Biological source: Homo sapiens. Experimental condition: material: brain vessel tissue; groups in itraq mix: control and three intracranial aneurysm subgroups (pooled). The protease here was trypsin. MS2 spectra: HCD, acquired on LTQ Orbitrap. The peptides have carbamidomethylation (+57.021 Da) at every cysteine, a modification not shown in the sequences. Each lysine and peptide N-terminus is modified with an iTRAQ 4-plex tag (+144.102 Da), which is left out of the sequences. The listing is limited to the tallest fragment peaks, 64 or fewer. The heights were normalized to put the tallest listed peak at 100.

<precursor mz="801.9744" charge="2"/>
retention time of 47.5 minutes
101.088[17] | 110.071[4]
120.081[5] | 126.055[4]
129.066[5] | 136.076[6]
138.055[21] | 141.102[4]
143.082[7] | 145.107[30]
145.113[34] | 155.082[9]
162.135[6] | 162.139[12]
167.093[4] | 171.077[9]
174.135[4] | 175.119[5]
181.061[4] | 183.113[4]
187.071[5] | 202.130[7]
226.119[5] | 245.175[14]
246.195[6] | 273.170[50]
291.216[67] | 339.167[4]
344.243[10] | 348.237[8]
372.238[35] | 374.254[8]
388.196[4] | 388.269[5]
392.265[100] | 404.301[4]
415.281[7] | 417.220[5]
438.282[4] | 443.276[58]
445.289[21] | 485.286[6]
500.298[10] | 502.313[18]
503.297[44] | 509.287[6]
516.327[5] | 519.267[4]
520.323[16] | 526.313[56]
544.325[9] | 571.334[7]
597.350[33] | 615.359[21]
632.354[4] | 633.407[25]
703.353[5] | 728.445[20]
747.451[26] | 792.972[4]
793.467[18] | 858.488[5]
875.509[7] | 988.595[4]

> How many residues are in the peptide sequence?
12 amino acid residues.

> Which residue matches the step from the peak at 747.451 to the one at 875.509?
Between the peaks lies a gap of 128.058, matching glutamine (Q), for which the residue mass is 128.059.

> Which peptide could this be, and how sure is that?
QVATALQNLQTK
Assignment confidence: 99%

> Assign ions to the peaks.
a1 (245.18) | b1 (273.17) | y1 (291.22) | a2 (344.24) | b2 (372.24) | y2-H2O (374.25) | y2 (392.27) | a3 (415.28) | b3 (443.28) | y3-H2O (502.31) | y3-NH3 (503.30) | a4 (516.33) | y3 (520.32) | b4-H2O (526.31) | b4 (544.33) | b5-H2O (597.35) | b5 (615.36) | y4 (633.41) | b6 (728.45) | y5 (747.45) | prec-H2O²⁺ (792.97) | prec-NH3²⁺ (793.47) | y6-NH3 (858.49) | y6 (875.51) | y7 (988.60)

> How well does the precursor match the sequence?
m/z (calc) = 801.9745; error = -0.1 ppm.

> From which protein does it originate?
Vinculin (VCL, P18206), residues 465 to 476.

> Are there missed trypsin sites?
Missed sites: 0.